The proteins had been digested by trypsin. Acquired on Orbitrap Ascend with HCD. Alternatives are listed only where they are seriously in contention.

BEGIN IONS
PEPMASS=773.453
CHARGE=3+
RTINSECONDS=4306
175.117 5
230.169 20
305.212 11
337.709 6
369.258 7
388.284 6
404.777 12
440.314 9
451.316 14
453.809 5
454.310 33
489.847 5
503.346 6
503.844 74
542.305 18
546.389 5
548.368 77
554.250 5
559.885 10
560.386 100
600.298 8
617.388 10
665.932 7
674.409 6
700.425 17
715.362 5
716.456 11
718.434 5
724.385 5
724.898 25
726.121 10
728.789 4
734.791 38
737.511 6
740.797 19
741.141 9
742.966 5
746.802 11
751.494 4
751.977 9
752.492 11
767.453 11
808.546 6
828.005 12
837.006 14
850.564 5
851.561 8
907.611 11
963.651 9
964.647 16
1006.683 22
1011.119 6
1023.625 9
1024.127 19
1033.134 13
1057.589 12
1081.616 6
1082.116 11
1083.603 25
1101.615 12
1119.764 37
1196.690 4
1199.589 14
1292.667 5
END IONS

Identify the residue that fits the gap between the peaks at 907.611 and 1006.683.
The two peaks differ by 99.072; this matches valine (V), residue mass 99.068.

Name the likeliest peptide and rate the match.
(+304.21)-K(+304.21)AVVLPGGTATS(+79.97)PK(+304.21)
Confidence in the match: secure

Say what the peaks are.
  451.316 y1
  548.368 y2
  715.362 y3
  1199.589 y9
  600.298 y9^2
  737.511 b1
  369.258 b1^2
  808.546 b2
  404.777 b2^2
  907.611 b3
  454.310 b3^2
  1006.683 b4
  503.844 b4^2
  1119.764 b5
  560.386 b5^2
  665.932 b8^2
  716.456 b9^2
  751.977 b10^2
  617.388 y3-H3PO4
  718.434 y4-H3PO4
  1101.615 y9-H3PO4
  742.966 b10-H2O^2
  837.006 b12-H3PO4^2
  740.797 precursor-H3PO4^3
  767.453 precursor-H2O^3
  305.212 cleaved tag

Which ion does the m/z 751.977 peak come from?
At m/z 751.977 the ion is b10^2, which denotes the first 10 residues (KAVVLPGGTA), charge 2+.